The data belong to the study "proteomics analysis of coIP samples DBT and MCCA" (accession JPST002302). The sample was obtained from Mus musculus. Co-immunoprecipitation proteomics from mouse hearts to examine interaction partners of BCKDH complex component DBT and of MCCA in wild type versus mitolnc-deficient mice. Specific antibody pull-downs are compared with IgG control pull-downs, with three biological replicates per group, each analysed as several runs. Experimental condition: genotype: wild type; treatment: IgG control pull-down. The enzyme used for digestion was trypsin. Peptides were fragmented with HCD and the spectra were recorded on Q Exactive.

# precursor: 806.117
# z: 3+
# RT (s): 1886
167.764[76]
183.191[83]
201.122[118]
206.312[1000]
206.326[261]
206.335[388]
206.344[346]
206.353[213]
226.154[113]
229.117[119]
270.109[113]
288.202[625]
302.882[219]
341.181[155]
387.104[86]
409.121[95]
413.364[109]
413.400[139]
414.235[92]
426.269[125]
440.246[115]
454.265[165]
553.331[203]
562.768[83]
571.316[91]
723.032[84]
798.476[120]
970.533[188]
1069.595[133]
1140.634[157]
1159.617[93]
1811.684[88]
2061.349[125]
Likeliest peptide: [Delta:H(2)C(2)]-AKDIVPGDIVEIAVGDKVPADIR
Reliability: long shot
Measured neutral mass: 2415.329 Da
Assigned peaks: b2 = 226.15 | int. PGD = 270.11 | y2 = 288.20 | b3 = 341.18 | a4 = 426.27 | int. DKVP = 440.25 | b4 = 454.27 | b5 = 553.33 | y5 = 571.32 | y7 = 798.48 | y9 = 970.53 | y10 = 1069.60 | y11 = 1140.63